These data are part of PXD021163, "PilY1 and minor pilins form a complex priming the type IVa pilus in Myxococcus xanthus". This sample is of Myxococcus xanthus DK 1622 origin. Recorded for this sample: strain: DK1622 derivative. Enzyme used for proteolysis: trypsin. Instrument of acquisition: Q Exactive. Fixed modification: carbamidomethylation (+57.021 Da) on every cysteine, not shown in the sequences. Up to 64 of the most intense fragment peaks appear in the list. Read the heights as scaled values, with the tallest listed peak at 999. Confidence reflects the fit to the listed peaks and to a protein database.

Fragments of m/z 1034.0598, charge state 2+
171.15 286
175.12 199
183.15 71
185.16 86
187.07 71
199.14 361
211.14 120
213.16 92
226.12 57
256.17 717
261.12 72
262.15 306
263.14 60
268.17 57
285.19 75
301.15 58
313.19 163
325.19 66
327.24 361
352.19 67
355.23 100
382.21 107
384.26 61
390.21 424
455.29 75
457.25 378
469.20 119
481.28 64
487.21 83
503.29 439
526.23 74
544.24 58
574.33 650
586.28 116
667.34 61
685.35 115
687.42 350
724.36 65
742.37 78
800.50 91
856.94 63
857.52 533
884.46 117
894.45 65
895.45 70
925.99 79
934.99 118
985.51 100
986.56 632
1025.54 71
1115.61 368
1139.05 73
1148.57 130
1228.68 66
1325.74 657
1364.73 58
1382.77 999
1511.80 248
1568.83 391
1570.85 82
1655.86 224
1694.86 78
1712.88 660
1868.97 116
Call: VVGVGSGEGPLEEGLLALQSR (prob. 99%)
Modifications: none
Theoretical neutral mass: 2066.1008 Da
Precursor error: +2.1 ppm
Intensity explained: 82%
From protein: Glycogen synthase (glgA, Q1DCS0)
Residues: 329-349
Labelled peaks: 1382.77 is y13, 256.17 is b3, 1712.88 is y17, 1325.74 is y12, 574.33 is y5, 986.56 is y9, 857.52 is y8, 503.29 is y4, 390.21 is y3, 1568.83 is y15, 1115.61 is y10, 199.14 is b2, 327.24 is a4, 687.42 is y6, 262.15 is y2, 171.15 is a2, 1511.80 is y14, 1655.86 is y16, 175.12 is y1, 313.19 is int ALQ, 211.14 is int PL, 934.99 is y19^2, 1868.97 is y19, 685.35 is b8, 355.23 is b4, 800.50 is y7, 925.99 is y19-H2O^2, 742.37 is b9, 1694.86 is y17-H2O, 1025.54 is prec-NH3^2, 187.07 is int GE, 183.15 is int PL-CO, 1228.68 is y11, 724.36 is b9-H2O, 481.28 is b6-H2O, 856.94 is y17^2, 667.34 is b8-H2O, 301.15 is int GVGS, 268.17 is int GPL
Probably co-isolated: VILEVGKPLVEDAQVFDVYTGEQIPQGR (3+, m/z 1033.89): 213.16 is b2, 455.29 is b4, 457.25 is y4, 884.46 is y8, 985.51 is y9, 1148.57 is y10